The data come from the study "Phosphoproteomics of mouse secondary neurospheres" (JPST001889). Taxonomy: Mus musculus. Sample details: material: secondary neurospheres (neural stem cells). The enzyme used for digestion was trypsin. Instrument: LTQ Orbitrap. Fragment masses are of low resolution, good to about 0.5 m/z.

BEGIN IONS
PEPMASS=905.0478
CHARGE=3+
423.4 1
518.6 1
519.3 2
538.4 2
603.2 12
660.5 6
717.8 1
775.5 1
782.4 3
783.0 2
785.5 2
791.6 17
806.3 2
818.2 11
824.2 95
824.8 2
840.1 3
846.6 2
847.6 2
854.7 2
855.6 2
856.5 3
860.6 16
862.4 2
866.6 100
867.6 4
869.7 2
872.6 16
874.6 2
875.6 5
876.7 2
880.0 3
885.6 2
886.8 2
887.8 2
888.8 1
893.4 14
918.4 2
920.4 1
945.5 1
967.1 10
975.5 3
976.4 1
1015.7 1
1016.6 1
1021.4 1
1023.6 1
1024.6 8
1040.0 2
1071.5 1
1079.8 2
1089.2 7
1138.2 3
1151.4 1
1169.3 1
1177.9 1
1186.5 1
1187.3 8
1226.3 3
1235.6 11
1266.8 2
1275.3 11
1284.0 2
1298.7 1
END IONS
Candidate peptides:
- ENPPVEDSS[Phospho]DEDDKRNPGNLYDK	0.75
- ENPPVEDS[Phospho]SDEDDKRNPGNLYDK	0.25
Source protein: Dolichyl-diphosphooligosaccharide--protein glycosyltransferase subunit STT3B (Stt3b, Q3TDQ1)
Position in protein: 488-510
Species: Mus musculus
Neutral mass: 2712.122 Da
Assigned peaks for the leading candidate:
| m/z | ion |
|---|---|
| 538.4 | y4 |
| 603.2 | y10²⁺ |
| 660.5 | y11²⁺ |
| 782.4 | y13²⁺ |
| 840.1 | y14²⁺ |
| 967.1 | y16²⁺ |
| 1024.6 | y17²⁺ |
| 1235.6 | y21²⁺ |
| 824.2 | y21³⁺ |
| 975.5 | y17-H3PO4²⁺ |
| 519.3 | b5-H2O |
| 1275.3 | b22-H2O²⁺ |
| 791.6 | y21-H3PO4³⁺ or y20³⁺ |
| 818.2 | b21³⁺ or y21-H2O³⁺ |
| 872.6 | precursor-H3PO4³⁺ |